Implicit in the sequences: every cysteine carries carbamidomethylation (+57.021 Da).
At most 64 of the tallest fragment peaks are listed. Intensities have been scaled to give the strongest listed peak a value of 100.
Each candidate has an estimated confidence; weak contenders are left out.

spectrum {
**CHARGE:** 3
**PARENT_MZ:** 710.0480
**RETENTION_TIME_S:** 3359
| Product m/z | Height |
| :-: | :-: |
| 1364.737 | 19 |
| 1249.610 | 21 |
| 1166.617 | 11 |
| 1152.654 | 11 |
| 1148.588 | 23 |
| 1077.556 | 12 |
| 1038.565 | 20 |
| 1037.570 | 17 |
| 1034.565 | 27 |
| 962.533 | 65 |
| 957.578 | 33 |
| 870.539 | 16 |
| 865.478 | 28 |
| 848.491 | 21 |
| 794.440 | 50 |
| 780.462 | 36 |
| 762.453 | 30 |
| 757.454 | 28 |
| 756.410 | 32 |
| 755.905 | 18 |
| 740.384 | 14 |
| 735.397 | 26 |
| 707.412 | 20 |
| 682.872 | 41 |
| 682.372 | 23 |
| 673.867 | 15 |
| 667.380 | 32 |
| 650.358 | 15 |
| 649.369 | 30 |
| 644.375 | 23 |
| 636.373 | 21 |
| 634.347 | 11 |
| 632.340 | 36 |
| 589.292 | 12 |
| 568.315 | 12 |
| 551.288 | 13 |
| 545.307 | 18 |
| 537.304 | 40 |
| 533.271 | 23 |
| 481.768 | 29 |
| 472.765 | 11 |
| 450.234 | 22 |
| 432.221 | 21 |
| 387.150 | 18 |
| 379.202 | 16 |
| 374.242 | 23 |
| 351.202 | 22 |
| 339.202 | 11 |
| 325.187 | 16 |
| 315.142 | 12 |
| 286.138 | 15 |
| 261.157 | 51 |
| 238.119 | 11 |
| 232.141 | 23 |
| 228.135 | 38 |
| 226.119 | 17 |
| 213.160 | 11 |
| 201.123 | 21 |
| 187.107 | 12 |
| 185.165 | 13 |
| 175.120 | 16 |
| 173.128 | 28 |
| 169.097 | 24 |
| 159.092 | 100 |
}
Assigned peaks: 261.157 [y(3) +GGK]; 374.242 [y(4) +I]; 537.304 [y(5) +Y]; 636.373 [y(6) +V]; 707.412 [y(7) +A]; 794.440 [y(8) +S]; 865.478 [y(9) +A]; 962.533 [y(10) +P]; 481.768 [y(10)^2]; 1077.556 [y(11) +D]; 1249.610 [y(13) +GD]; 226.119 [b(2) +QP]; 568.315 [b(6)]; 667.380 [b(7) +V]; 780.462 [b(8) +L]; 1166.617 [b(12)]; 187.107 [y(2)-NH3]; 472.765 [y(10)-H2O^2]; 379.202 [b(4)-NH3]; 450.234 [b(5)-NH3]; 551.288 [b(6)-NH3]; 649.369 [b(7)-H2O]; 650.358 [b(7)-NH3]; 762.453 [b(8)-H2O]; 1034.565 [b(11)-NH3]; 1148.588 [b(12)-H2O]; 169.097 [int PA]; 173.128 [int TV-CO]; 185.165 [int VL-CO]; 201.123 [int TV]; 213.160 [int VL]; 228.135 [int IGG]; 339.202 [int PGLA]; 387.150 [int VGDD]
What it could be: {"QPGLATVLVGDDPASAVYIGGK": "99%"}
Calculated mass: 2127.1212 Da
Bonds covered: 14 of 21
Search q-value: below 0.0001
Protein match: Bifunctional protein FolD 2 (folD2, Q0RI14)
Location: 33-54
Residues the ladder does not order: Q1-P2, G3-T6, G10-D11, G20-K22

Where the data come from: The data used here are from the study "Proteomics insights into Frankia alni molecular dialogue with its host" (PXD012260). The sample was sourced from Frankia alni ACN14a. Peptides were produced with trypsin as the protease. Run on Q Exactive.